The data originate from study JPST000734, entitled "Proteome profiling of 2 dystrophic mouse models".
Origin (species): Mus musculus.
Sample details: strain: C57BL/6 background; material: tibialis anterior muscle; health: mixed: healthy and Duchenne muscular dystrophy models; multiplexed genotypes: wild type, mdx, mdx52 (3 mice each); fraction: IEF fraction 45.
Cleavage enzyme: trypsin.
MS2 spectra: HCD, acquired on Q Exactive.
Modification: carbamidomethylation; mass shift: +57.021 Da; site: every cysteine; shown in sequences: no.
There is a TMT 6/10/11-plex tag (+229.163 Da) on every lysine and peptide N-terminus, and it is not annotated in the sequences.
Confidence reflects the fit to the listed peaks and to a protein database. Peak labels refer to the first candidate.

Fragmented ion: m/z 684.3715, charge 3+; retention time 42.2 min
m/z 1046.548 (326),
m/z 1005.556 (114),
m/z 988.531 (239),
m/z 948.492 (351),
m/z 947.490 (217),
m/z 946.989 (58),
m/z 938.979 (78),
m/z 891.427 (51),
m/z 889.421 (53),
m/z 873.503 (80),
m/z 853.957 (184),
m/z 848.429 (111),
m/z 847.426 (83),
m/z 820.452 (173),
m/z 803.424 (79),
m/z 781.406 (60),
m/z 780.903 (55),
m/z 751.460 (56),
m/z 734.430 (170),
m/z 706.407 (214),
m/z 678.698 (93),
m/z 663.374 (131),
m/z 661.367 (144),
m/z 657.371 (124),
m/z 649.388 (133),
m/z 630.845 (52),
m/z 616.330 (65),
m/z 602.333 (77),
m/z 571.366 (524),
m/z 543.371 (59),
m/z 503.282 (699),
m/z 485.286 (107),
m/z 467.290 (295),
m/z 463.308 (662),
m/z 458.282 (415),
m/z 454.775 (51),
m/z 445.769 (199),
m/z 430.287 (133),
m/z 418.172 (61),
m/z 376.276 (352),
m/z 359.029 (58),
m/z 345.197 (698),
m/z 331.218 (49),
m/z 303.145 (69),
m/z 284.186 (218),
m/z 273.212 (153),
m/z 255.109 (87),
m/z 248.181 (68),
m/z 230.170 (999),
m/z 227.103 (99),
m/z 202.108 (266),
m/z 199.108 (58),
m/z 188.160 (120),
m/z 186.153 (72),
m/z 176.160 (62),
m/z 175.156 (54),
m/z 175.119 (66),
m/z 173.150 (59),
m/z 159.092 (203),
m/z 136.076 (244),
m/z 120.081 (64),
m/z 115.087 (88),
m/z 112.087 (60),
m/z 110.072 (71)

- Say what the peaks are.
  376.276 y1 +K, 463.308 y2 +S, 649.388 y3 +W, 706.407 y4 +G, 820.452 y5 +N, 1046.548 y7 +PE, 853.957 y12++, 345.197 b1 +D, 458.282 b2 +I, 571.366 b3 +L, 734.430 b4 +Y, 445.769 b5++ +R, 1005.556 b6 +D, 503.282 b6++, 616.330 b8++ +PE, 803.424 y5-NH3, 873.503 b5-NH3, 988.531 b6-NH3, 430.287 a2, 543.371 a3, 678.698 precursor-NH3+++, 199.108 internal PE-CO, 227.103 internal PE, 112.087 R-NH3 immonium, 136.076 Y immonium, 159.092 W immonium, 230.170 tag ion

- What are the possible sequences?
  1. DILYRDPENGWSK: very strong

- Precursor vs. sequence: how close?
  By calculation the m/z is 684.3703, which means an error of +1.8 ppm.

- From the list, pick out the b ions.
  b1, b2, b3, b4, b5, b6 and b8.

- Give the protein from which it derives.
  Kelch-like protein 31 (Klhl31, Q8BWA5), residues 335 to 347.

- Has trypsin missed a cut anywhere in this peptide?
  Yes, 1; the enzyme did not cut after R5.